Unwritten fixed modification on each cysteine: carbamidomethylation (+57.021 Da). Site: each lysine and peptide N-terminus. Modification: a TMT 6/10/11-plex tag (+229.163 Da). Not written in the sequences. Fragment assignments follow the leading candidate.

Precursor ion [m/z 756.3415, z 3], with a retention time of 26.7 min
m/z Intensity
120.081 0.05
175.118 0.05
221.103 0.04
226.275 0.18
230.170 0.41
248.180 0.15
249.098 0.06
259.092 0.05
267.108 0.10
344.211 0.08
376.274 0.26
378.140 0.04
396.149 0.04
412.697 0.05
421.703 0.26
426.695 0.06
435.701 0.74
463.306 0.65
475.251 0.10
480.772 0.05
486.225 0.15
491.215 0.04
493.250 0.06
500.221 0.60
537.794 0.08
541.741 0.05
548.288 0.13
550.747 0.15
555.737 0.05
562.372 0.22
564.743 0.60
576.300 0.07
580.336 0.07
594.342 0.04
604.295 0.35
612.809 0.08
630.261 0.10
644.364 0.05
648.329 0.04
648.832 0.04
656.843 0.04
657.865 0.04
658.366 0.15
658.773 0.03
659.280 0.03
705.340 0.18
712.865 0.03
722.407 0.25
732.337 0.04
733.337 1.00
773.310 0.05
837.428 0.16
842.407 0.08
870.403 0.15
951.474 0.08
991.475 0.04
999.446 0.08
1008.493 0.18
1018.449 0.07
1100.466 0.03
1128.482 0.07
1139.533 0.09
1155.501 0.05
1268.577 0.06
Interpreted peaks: 376.274 = y1; 463.306 = y2; 562.372 = y3; 722.407 = y4; 837.428 = y5; 951.474 = y6; 1008.493 = y7; 1139.533 = y8; 1268.577 = y9; 344.211 = b1; 475.251 = b2; 604.295 = b3; 733.337 = b4; 870.403 = b5; 435.701 = b5^2+; 999.446 = b6; 500.221 = b6^2+; 1128.482 = b7; 564.743 = b7^2+; 630.261 = b8^2+; 658.773 = b9^2+; 773.310 = b11^2+; 991.475 = y7-NH3; 426.695 = b5-H2O^2+; 491.215 = b6-H2O^2+; 555.737 = b7-H2O^2+; 576.300 = a3; 705.340 = a4; 249.098 = internal EH-H2O; 259.092 = internal EE; 267.108 = internal EH; 378.140 = internal EEH-H2O; 396.149 = internal EEH; 230.170 = intact tag; 659.280 = b9^2+ M+1
Putative peptide: NMEEHEEMGNDCVSK
Conf.: 0.99
PTMs: only the fixed ones
Monoisotopic mass: 2266.0070 Da
Error: -1.9 ppm
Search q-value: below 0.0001
From protein: Centromere protein C (CENPC, Q03188)
Protein positions: 461-475
Protein's organism: Homo sapiens
Precursor neutral mass: 2266.003 Da
Residues whose order the peaks leave open: none

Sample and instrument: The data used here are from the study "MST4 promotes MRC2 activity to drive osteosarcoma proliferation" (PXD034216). Biological source: Homo sapiens. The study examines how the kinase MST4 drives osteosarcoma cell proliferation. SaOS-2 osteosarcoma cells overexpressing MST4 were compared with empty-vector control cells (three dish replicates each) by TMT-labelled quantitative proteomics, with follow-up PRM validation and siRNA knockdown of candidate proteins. Experimental condition: strain: SaOS-2; material: osteosarcoma cells; tmt mix: MST4 overexpression and empty vector control, three replicates each. enzyme=trypsin. Instrument: Orbitrap Fusion, HCD.